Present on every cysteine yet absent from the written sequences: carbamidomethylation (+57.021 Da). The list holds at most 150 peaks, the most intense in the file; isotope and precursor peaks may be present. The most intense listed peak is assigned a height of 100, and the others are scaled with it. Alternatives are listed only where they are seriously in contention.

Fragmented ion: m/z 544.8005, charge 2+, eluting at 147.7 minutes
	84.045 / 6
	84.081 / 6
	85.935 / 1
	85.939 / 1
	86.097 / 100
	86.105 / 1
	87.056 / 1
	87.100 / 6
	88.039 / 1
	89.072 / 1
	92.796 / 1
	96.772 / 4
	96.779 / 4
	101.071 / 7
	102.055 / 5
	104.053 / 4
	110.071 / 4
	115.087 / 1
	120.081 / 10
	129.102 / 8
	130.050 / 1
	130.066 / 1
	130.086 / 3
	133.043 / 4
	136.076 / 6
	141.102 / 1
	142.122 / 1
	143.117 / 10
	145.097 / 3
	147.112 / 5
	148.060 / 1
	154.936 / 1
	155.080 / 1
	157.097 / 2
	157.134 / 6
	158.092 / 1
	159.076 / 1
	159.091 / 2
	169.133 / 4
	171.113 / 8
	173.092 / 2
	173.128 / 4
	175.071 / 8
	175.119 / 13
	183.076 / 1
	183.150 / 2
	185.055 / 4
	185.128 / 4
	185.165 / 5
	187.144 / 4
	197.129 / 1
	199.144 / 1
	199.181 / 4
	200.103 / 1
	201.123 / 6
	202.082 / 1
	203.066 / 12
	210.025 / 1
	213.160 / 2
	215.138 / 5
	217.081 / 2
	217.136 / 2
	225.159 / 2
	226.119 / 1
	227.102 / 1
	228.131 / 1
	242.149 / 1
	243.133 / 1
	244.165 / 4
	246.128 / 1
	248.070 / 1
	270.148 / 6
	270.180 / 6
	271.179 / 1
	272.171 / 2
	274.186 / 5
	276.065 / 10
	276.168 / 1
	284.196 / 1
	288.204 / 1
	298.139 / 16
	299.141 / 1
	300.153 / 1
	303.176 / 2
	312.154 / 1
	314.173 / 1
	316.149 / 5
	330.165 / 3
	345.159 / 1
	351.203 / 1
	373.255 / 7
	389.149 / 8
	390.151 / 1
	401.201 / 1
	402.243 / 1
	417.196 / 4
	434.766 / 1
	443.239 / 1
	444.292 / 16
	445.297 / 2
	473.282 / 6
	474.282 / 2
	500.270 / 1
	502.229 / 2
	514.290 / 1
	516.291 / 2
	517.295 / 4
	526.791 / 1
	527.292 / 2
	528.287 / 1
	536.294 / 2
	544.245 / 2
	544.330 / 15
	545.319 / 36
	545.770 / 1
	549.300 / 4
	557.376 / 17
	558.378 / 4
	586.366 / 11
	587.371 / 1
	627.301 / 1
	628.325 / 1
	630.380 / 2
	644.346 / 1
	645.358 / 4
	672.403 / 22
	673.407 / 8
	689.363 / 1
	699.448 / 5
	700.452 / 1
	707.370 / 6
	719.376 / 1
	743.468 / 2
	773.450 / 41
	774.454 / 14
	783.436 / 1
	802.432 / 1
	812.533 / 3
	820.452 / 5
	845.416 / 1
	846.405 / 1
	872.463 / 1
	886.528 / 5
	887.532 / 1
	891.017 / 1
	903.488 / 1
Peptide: DSLTDLAVVR
Posterior probability: 99%
Next best: n/a
Mods: none
Chemical formula: C46H81N13O17
Mass error: -0.8 ppm
Share of listed intensity explained: 55%
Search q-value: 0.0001
Observed mass: 1087.586 Da
Fragment assignments: 86.097 (imm. L/I) | 87.100 (imm. L/I isotope) | 88.039 (a1) | 143.117 (internal-AV-CO) | 157.134 (internal-LA-CO) | 158.092 (y1-NH3) | 171.113 (internal-AV) | 173.128 (internal-SL-CO) | 175.071 (a2) | 175.119 (y1) | 185.055 (b2-H2O) | 185.128 (internal-LA) | 187.144 (internal-LT-CO) | 197.129 (internal-LT-H2O) | 199.144 (internal-VV) | 201.123 (internal-SL) | 203.066 (b2) | 215.138 (internal-LT) | 217.081 (internal-TD) | 270.180 (internal-AVV) | 274.186 (y2) | 284.196 (internal-LAV) | 298.139 (b3-H2O) | 299.141 (b3-H2O isotope) | 300.153 (internal-DLA) | 312.154 (internal-LTD-H2O) | 316.149 (b3) | 330.165 (internal-LTD) | 373.255 (y3) | 401.201 (internal-TDLA) | 417.196 (b4) | 434.766 (y8-H2O^2) | 444.292 (y4) | 445.297 (y4 isotope) | 557.376 (y5) | 558.378 (y5 isotope) | 627.301 (b6-H2O) | 672.403 (y6) | 673.407 (y6 isotope) | 773.450 (y7) | 774.454 (y7 isotope) | 886.528 (y8) | 887.532 (y8 isotope)

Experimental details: Proteins extracted in 2% SDC with sonication, reduced, alkylated and digested twice with trypsin, desalted on C18 tips; label-free reverse-phase nanoLC (180 min gradient) on a Q Exactive Plus, positive mode, top-10 HCD. Recorded for this sample: organism: Synechococcus; treatment: cyanophage infection. Proteins were digested with trypsin. For these spectra the fragmentation method was HCD.